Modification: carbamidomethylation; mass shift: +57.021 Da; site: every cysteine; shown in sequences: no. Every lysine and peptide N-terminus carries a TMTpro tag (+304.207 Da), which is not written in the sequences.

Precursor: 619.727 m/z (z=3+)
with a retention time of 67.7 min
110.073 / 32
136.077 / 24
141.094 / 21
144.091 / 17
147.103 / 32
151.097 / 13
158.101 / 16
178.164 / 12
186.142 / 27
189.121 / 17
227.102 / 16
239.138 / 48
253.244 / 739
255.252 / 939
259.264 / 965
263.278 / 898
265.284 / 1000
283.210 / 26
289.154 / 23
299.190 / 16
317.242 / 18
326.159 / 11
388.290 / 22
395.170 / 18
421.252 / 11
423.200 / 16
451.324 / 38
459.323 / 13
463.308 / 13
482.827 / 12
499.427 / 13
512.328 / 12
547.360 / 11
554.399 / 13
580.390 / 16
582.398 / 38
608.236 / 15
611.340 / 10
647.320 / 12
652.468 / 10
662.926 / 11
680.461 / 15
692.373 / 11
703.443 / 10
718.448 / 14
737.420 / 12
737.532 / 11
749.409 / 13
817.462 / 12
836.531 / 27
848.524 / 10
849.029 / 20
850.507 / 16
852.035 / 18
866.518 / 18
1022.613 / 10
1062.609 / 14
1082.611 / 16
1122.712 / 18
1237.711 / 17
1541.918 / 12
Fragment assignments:
y1	451.324
y5	836.531
b3++	482.827
b5	1122.712
y4-NH3	718.448
Interpretation: KVQGTNLGK
Chance of being right: 0.90
Calculated mass: 1856.1665 Da
Explained intensity: 2%
Bonds covered: 4 of 8
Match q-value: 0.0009
Protein match: Ribosomal protein S6 kinase beta-2 (Rps6kb2, G3I3Z8)
Protein positions: 86-94

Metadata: The sample derives from Cricetulus griseus. Sample conditions: run type: fraction series; strain: CHO-K1 GS; material: cells; extract: tryptic peptides, high pH reversed-phase fraction; fraction: fraction 4. The peptides come from proteins digested with trypsin. Data were collected on timsTOF Pro.